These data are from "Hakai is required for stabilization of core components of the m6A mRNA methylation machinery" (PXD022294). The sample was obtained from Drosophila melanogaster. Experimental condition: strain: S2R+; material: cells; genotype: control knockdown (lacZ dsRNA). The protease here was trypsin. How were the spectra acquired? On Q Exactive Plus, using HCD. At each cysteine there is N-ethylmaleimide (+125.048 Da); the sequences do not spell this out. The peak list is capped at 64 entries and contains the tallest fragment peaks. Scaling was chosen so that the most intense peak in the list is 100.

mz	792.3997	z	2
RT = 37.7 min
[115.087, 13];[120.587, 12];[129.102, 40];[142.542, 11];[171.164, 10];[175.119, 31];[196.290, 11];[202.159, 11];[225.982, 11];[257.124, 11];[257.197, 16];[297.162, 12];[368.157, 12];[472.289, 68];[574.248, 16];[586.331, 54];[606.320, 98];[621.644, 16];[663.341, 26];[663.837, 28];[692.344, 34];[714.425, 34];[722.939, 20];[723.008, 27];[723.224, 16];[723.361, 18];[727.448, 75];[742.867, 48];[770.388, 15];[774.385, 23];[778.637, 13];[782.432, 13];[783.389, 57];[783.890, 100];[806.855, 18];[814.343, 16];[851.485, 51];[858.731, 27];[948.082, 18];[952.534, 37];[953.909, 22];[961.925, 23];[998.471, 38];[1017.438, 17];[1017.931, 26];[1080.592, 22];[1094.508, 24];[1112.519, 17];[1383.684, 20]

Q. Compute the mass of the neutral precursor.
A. Neutral mass = 2 × (m/z − 1.00728) = 1582.785 Da.

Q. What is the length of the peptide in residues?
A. Residue count: 14.

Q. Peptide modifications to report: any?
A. No.

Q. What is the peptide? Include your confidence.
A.
1. VTGDMQTHKNPSLR 0.99

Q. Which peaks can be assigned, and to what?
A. y1 175.119, y4 472.289, y5 586.331, y10(2+) 606.320, y11(2+) 663.837, y12(2+) 692.344, y6 714.425, y13(2+) 742.867, p-H2O(2+) 783.389, p-NH3(2+) 783.890, y7 851.485, y8 952.534, b9 998.471, y9 1080.592, b10-H2O 1094.508, b10 1112.519, y12 1383.684

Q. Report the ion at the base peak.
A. Assignment for m/z 783.890: p-NH3(2+), i.e. the whole peptide after loss of ammonia.

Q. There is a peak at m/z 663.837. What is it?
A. The identity of the m/z 663.837 peak is y11(2+): the last 11 residues (DMQTHKNPSLR), charge 2+.

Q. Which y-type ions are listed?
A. y1, y4, y5, y6, y7, y8, y9, y10, y11, y12 and y13.